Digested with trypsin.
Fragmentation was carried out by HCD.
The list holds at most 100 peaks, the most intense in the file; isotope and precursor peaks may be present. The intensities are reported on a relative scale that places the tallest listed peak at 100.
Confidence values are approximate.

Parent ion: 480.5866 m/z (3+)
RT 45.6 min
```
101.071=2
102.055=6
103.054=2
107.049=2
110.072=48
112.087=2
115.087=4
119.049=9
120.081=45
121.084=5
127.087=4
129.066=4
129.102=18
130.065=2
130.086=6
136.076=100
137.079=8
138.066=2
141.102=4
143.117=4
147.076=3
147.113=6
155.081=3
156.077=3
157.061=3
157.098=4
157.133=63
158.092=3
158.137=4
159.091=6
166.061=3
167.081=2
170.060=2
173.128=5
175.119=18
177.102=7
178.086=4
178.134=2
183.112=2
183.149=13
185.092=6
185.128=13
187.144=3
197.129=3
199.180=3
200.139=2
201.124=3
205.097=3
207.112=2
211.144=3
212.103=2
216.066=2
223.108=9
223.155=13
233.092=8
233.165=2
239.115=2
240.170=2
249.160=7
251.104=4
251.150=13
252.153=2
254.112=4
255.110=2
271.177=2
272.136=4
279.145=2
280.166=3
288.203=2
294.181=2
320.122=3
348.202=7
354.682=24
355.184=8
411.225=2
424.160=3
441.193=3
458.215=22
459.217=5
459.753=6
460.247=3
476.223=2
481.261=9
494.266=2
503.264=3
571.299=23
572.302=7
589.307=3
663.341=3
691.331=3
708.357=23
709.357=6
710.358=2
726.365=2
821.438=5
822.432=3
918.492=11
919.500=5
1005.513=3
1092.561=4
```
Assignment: no peptide assigned